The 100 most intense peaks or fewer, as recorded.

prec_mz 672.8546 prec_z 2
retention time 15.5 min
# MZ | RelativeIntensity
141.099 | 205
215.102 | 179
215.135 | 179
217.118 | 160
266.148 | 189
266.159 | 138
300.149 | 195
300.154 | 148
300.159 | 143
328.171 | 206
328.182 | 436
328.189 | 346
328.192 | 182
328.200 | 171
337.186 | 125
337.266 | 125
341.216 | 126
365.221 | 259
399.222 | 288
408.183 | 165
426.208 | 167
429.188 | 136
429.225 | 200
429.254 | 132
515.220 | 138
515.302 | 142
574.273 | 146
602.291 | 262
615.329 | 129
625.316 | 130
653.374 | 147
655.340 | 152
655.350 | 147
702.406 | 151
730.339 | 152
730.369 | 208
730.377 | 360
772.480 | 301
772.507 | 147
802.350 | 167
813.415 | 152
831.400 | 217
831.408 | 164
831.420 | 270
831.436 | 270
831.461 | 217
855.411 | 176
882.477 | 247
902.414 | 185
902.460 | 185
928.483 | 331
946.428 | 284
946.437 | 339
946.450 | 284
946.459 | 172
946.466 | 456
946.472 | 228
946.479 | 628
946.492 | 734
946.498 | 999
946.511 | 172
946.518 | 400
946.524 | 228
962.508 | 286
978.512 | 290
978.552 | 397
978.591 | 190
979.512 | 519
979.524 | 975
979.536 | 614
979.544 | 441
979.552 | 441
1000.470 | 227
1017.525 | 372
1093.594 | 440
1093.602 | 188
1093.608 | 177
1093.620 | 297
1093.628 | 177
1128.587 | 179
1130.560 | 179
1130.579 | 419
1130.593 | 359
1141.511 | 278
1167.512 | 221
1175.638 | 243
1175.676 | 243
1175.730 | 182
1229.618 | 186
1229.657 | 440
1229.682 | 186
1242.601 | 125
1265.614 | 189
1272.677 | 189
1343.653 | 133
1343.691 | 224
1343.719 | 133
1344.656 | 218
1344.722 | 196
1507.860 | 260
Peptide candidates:
1) VDLAPTSGTSAKTP (0.90)
Modified residues: none
Elemental formula: C57H97N15O22
Monoisotopic mass: 1343.6933 Da
Mass error: +1.0 ppm
Bonds covered: 6 of 13
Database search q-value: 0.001
Protein match: Peroxisomal multifunctional enzyme type 2 (HSD17B4, P51659)
Position in protein: 603-616
Measured neutral mass: 1343.695 Da
Labelled peaks:
215.102 b2
217.118 y2
328.189 b3
399.222 b4
615.329 b13++
730.369 y8-H2O
831.420 y9-H2O
928.483 y10-H2O
946.479 y10
1000.470 b11
1017.525 y11
1128.587 b12
1130.593 y12
1229.618 b13

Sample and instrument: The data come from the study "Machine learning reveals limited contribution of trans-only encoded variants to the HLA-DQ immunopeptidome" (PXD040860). Sample origin: Homo sapiens. Sample details: run type: fraction series; strain: IHW09043; material: HLA-homozygous B lymphoblastoid cells; medium: RPMI with 15% fetal bovine serum and sodium pyruvate; extract: HLA-DQ-bound peptides (SPVL3 antibody affinity eluate); fraction: RP-HPLC fraction 17. Undigested sample; no protease applied. MS used: TripleTOF 5600.